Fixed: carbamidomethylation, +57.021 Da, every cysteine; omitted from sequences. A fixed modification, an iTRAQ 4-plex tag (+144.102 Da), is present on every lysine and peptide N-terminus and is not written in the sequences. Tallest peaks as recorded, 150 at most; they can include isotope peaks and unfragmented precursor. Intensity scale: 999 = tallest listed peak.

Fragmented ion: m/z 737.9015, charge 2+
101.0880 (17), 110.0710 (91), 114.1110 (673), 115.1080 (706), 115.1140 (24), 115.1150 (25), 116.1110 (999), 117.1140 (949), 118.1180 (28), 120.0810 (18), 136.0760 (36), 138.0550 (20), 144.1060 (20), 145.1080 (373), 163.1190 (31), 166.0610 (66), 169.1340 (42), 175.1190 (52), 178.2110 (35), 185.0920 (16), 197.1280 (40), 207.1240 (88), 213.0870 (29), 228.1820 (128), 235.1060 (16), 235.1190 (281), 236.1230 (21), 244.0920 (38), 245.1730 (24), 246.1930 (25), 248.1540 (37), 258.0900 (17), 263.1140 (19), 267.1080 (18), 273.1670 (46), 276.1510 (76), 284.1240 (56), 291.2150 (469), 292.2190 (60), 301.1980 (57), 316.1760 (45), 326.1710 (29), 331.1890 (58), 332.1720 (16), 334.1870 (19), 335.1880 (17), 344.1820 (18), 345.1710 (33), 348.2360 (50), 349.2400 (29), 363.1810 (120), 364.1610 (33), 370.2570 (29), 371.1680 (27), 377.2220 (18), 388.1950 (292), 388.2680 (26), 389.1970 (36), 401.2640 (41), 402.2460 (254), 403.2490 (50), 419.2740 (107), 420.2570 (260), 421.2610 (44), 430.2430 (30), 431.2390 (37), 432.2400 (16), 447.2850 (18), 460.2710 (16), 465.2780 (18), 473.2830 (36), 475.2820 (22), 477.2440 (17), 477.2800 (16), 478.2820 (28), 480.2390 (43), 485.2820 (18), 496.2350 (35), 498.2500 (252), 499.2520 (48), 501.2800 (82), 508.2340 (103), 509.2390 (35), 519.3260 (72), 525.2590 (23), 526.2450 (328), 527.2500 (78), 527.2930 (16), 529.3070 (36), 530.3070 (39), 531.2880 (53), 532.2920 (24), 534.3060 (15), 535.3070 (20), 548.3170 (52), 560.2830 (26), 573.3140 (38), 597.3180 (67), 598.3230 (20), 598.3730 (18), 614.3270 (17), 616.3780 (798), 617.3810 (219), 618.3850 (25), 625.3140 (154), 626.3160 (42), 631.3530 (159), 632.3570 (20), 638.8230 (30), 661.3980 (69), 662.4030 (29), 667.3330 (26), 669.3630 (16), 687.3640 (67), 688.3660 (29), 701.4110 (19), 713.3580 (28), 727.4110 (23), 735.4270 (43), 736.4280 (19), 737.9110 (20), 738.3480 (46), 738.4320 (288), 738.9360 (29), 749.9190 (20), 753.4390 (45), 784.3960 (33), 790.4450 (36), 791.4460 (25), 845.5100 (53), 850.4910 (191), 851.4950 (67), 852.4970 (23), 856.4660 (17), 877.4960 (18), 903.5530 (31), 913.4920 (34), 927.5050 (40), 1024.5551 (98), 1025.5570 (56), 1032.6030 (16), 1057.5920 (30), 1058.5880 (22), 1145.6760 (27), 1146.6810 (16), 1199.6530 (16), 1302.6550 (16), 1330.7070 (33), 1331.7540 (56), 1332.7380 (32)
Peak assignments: y1 291.2150, y2 420.2570, y3 519.3260, y4 616.3780, y5 753.4390, y5^2 377.2220, y6 850.4910, y7^2 475.2820, y9 1199.6530, b1 276.1510, b2 363.1810, b3 526.2450, b4 625.3140, y2-H2O 402.2460, y4-H2O 598.3730, y5-H2O 735.4270, b2-H2O 345.1710, b3-H2O 508.2340, a1 248.1540, a3 498.2500, a4 597.3180, internal VP-CO 169.1340, internal VP 197.1280, internal PH-CO 207.1240, internal PH 235.1190, internal PVE 326.1710, internal PHP 332.1720, internal VPH 334.1870, internal VPHP 431.2390, internal PHPVE 560.2830, Imm-H 110.0710, Imm-Y 136.0760, cleaved tag 145.1080, reporter 114.1110, reporter 115.1080, reporter 115.1140, reporter 115.1150, reporter 116.1110, reporter 117.1140, reporter+i 118.1180, internal PH+i 236.1230, y1+i 292.2190, y2-H2O+i 403.2490, y2+i 421.2610, internal VPHP+i 432.2400, a3+i 499.2520, b3-H2O+i 509.2390, b3+i 527.2500, a4+i 598.3230, y4+i 617.3810, y4+2i 618.3850, b4+i 626.3160, y5-H2O+i 736.4280, y6+i 851.4950, y6+2i 852.4970
Candidates, best first: {"MSYVPHPVEK": "very strong"}
PTMs: only the fixed ones; Theoretical neutral mass: 1473.7894 Da; Error: -0.6 ppm; Bonds covered: 9 of 9; Organism: Mus musculus; Order not shown by the fragments: none

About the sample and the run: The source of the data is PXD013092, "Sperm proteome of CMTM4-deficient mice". Sample origin: Mus musculus. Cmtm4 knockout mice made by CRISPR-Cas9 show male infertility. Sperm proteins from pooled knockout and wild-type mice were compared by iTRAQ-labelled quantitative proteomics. Recorded for this sample: material: sperm; itraq mix: Cmtm4 knockout and wild type. Protease for the digest: trypsin. Spectra from Q Exactive.